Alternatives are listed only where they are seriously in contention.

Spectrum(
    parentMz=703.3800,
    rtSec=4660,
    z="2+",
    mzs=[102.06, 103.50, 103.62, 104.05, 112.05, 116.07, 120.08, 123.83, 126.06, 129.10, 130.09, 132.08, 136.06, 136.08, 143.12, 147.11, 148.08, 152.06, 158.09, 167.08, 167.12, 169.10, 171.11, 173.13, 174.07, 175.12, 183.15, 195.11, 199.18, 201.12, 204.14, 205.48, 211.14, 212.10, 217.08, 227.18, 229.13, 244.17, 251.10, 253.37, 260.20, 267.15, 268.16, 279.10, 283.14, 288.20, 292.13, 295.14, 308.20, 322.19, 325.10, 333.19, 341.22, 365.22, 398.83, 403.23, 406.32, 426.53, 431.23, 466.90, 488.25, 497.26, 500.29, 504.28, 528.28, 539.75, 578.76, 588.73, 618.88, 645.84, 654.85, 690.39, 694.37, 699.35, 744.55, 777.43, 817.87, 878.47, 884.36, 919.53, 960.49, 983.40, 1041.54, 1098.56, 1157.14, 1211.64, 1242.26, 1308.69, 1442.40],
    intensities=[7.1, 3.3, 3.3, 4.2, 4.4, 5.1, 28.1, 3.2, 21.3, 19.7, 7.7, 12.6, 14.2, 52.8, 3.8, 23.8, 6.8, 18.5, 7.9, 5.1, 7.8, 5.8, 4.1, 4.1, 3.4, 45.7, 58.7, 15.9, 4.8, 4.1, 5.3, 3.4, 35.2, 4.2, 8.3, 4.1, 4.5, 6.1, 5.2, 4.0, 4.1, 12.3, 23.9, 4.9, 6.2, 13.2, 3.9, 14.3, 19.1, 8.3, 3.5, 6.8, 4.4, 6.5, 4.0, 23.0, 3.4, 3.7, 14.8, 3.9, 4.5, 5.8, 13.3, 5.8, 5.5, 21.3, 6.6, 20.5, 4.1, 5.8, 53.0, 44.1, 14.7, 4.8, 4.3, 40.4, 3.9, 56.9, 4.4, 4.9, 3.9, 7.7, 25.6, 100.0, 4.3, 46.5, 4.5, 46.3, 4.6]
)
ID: PPLGYTSPFLSAR [0.99]
Modified residues: none | Precursor error: +3.8 ppm | Matched intensity: 64% | Organism: Homo sapiens | Precursor neutral mass: 1404.745 Da
Ions assigned:
120.08 imm. F
136.08 imm. Y
143.12 internal-LG-28
158.09 y1-17
167.12 a2
171.11 internal-LG
173.13 internal-LS-28
175.12 y1
183.15 internal-PL-28
195.11 b2
201.12 internal-LS
211.14 internal-PL
229.13 y2-17
268.16 internal-PLG
308.20 b3
333.19 y3
365.22 b4
431.23 y8-17^2
500.29 a5
528.28 b5
645.84 y12-18^2
654.85 y12^2
690.39 y6
694.37 precursor-18^2
777.43 y7
878.47 y8
1041.54 y9
1098.56 y10
1211.64 y11
1308.69 y12

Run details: This sample is of Homo sapiens origin. Sample details: method: Q Exactive. Fragmentation was done with HCD.